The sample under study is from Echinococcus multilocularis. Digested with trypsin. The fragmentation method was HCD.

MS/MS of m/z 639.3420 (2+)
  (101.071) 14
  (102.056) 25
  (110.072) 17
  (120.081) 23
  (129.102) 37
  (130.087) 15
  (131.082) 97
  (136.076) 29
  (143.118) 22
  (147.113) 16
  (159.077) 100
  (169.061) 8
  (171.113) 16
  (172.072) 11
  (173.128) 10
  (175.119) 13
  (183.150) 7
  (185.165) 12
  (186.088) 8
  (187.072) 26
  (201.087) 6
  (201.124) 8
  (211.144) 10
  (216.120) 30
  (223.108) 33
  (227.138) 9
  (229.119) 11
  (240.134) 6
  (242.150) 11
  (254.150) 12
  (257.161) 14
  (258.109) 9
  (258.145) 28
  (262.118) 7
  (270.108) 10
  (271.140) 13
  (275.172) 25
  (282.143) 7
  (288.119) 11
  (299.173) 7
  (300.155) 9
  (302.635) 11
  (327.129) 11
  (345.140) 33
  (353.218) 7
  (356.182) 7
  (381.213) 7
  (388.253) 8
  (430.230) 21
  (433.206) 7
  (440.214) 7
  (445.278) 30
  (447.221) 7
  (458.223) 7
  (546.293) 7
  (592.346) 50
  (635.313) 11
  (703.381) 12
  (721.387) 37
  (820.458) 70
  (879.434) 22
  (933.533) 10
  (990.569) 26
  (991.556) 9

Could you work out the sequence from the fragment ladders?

The precursor at m/z 639.3420, charge 2+, has a neutral mass of 1276.669 Da.

Series: y; read from: C-terminus; start: water plus a proton (19.018):
y1 147.113: +128.095 = K
y2 275.172: +128.059 = Q
y3 388.253: +113.081 = L/I
y4 445.278: +57.025 = G
y5 592.346: +147.068 = F
y6 721.387: +129.041 = E
y7 820.458: +99.071 = V
y8 933.533: +113.075 = L/I
y9 990.569: +57.036 = G
Gap between the last y ion and the whole peptide (MH+): 287.11 = a mass that would fit T + W

Start at 1.007 (a proton) and follow the b series from the N-terminus:
b2 159.077: +158.070 = a mass that would fit A + S, or G + T
b3 288.119: +129.042 = E
b4 345.140: +57.021 = G
b5 458.223: +113.083 = L/I

Partial sequence: [158.070 Da]EGLVEFGLQK. Any L could be I.

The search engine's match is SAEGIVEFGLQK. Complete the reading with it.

Gap 158.070 -> SA (158.069)
Calculated mass 1276.666 Da; observed 1276.669 Da.

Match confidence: 99%
Matched peaks: 147.113 = y1, 275.172 = y2, 388.253 = y3, 445.278 = y4, 592.346 = y5, 721.387 = y6, 820.458 = y7, 933.533 = y8, 990.569 = y9, 159.077 = b2, 288.119 = b3, 345.140 = b4, 458.223 = b5, 129.102 = y1-18, 130.087 = y1-17, 257.161 = y2-18, 258.145 = y2-17, 703.381 = y6-18, 270.108 = b3-18, 327.129 = b4-18, 440.214 = b5-18, 131.082 = a2, 430.230 = a5, 143.118 = GI-28 internal, 169.061 = EG-18 internal, 171.113 = GI internal, 187.072 = EG internal, 201.087 = AE internal, 201.124 = VE-28 internal, 229.119 = VE internal, 242.150 = LQ internal, 258.109 = AEG internal, 282.143 = EGI-18 internal, 299.173 = GLQ internal, 300.155 = EGI internal, 433.206 = VEFG internal, 447.221 = EFGL internal, 101.071 = immonium Q, 102.056 = immonium E, 120.081 = immonium F